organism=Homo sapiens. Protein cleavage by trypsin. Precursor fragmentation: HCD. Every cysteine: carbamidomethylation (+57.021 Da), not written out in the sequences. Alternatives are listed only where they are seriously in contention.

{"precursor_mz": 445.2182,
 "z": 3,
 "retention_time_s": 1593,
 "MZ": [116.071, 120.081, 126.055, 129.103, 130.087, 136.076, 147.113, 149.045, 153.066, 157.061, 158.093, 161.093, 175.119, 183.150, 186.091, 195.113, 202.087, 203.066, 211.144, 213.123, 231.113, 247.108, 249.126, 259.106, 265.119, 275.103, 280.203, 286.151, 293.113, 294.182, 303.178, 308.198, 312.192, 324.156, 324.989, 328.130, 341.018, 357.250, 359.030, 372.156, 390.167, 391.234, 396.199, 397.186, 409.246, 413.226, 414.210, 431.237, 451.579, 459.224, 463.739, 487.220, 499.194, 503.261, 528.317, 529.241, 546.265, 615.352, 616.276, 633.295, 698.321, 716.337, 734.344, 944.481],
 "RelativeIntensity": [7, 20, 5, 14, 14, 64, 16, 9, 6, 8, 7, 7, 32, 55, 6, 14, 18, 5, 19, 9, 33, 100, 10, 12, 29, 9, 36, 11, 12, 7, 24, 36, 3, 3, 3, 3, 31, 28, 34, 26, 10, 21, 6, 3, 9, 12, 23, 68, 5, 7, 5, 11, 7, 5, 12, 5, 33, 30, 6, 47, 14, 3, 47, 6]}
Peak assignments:
m/z 175.119: y1 +R
m/z 303.178: y2 +Q
m/z 431.237: y3 +Q
m/z 546.265: y4 +D
m/z 633.295: y5 +S
m/z 734.344: y6 +T
m/z 944.481: y8 +PI
m/z 293.113: b2 +EY
m/z 390.167: b3 +P
m/z 487.220: b4 +P
m/z 158.093: y1-NH3
m/z 286.151: y2-NH3
m/z 413.226: y3-H2O
m/z 414.210: y3-NH3
m/z 529.241: y4-NH3
m/z 616.276: y5-NH3
m/z 716.337: y6-H2O
m/z 463.739: y8-H2O++
m/z 275.103: b2-H2O
m/z 372.156: b3-H2O
m/z 265.119: a2
m/z 459.224: a4
m/z 183.150: internal-PI-CO
m/z 195.113: internal-PP
m/z 203.066: internal-SD
m/z 211.144: internal-PI
m/z 294.182: internal-PIT-H2O
m/z 308.198: internal-PPI
m/z 312.192: internal-PIT
m/z 409.246: internal-PPIT
m/z 136.076: imm Y
Candidate: EYPPITSDQQR
Assignment confidence: 99%
PTMs: none; Calculated mass: 1332.6310 Da; Precursor mass error: +1.3 ppm; From protein: Occludin (OCLN, Q16625); Precursor neutral mass: 1332.633 Da